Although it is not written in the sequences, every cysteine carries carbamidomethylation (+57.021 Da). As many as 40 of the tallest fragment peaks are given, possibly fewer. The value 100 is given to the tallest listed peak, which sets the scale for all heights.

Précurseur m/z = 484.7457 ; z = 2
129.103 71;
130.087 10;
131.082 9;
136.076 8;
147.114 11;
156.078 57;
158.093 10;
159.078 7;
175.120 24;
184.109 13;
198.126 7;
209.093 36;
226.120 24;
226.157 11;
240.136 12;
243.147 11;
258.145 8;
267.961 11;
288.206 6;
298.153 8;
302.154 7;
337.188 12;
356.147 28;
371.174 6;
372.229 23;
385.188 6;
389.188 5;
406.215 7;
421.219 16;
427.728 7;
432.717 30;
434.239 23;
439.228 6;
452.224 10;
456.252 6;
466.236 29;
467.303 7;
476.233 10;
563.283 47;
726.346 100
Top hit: NKYESTAR - 0.99
Mods: none
Elemental formula: C40H65N13O15
Theoretical neutral mass: 967.4723 Da
Precursor mass error: +4.7 ppm
Intensity explained: 37%
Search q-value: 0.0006
Neutral mass: 967.477 Da
Residues the ladder does not order: S5-A7
Peak identities: 136.076 immonium Y, 158.093 y1-NH3, 175.120 y1, 226.120 b2-NH3, 243.147 b2, 389.188 b3-NH3, 406.215 b3, 427.728 y7 2+, 434.239 y4, 476.233 precursor-NH3 2+, 563.283 y5, 726.346 y6

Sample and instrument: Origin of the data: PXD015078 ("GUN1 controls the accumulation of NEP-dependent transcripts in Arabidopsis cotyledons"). The sample derives from Arabidopsis thaliana. Sample details: strain: Col-0; genotype: wild type; material: seedlings (cotyledons); treatment: lincomycin; time: 6 days after sowing; extract: soluble protein fraction. The proteins were cleaved with trypsin. MS/MS acquired on Q Exactive.